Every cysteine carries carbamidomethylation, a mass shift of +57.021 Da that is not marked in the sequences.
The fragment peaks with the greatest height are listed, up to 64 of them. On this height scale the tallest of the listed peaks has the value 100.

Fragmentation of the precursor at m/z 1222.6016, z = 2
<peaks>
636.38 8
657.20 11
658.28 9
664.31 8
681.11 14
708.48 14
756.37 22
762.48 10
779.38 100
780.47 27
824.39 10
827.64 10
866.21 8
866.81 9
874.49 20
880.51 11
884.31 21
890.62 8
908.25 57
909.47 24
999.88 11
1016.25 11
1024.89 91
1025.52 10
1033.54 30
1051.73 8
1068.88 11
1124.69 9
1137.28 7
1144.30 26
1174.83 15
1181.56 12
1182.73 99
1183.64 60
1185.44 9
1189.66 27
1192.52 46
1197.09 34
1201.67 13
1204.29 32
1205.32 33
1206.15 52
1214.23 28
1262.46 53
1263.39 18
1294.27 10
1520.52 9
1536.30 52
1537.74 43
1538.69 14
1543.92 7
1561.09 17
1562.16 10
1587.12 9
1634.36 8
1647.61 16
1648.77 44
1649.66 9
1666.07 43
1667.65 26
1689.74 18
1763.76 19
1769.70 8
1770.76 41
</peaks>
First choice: HLEQRDEPQEPSNKVPEQQR (confidence 90%)
Modifications: none
Chemical formula: C101H162N34O37
Calculated monoisotopic mass: 2443.1840 Da
Intensity explained: 40%
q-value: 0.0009
Source protein: Nucleoprotein TPR (TPR, P12270)
Organism: Homo sapiens
Measured neutral mass: 2443.189 Da
Explained peaks:
<peaks>
636.38 8 = a5
657.20 11 = y5
658.28 9 = ?
664.31 8 = b5
681.11 14 = ?
708.48 14 = ?
756.37 22 = y6
762.48 10 = b6-NH3
779.38 100 = b6
780.47 27 = b6 iso1
824.39 10 = ?
827.64 10 = ?
866.21 8 = ?
866.81 9 = ?
874.49 20 = ?
880.51 11 = a7
884.31 21 = y7
890.62 8 = ?
908.25 57 = b7
909.47 24 = ?
999.88 11 = ?
1016.25 11 = ?
1024.89 91 = ?
1025.52 10 = ?
1033.54 30 = ?
1051.73 8 = ?
1068.88 11 = ?
1124.69 9 = ?
1137.28 7 = ?
1144.30 26 = ?
1174.83 15 = ?
1181.56 12 = ?
1182.73 99 = y10
1183.64 60 = y10 iso1
1185.44 9 = ?
1189.66 27 = ?
1192.52 46 = ?
1197.09 34 = ?
1201.67 13 = ?
1204.29 32 = ?
1205.32 33 = ?
1206.15 52 = ?
1214.23 28 = ?
1262.46 53 = b10
1263.39 18 = b10 iso1
1294.27 10 = ?
1520.52 9 = ?
1536.30 52 = ?
1537.74 43 = ?
1538.69 14 = ?
1543.92 7 = ?
1561.09 17 = ?
1562.16 10 = ?
1587.12 9 = ?
1634.36 8 = ?
1647.61 16 = ?
1648.77 44 = ?
1649.66 9 = ?
1666.07 43 = y14
1667.65 26 = ?
1689.74 18 = ?
1763.76 19 = y15-NH3
1769.70 8 = b15-H2O
1770.76 41 = b15-NH3
</peaks>

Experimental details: The sample under study is from Homo sapiens. SILAC-labelled cell lysates (SW480 light, SW620 heavy) mixed, digested, separated by strong cation exchange fractionation followed by reversed-phase nanoLC-MS/MS with CID on an LTQ Orbitrap Velos. Sample conditions: material: cultured cells; health: colorectal cancer; mixed cell lines: SW480 (non-metastatic) and SW620 (metastatic). Digestion was done with trypsin. The instrument in this experiment was LTQ Orbitrap Velos. Fragments were measured at unit resolution, so match them within 0.5 m/z.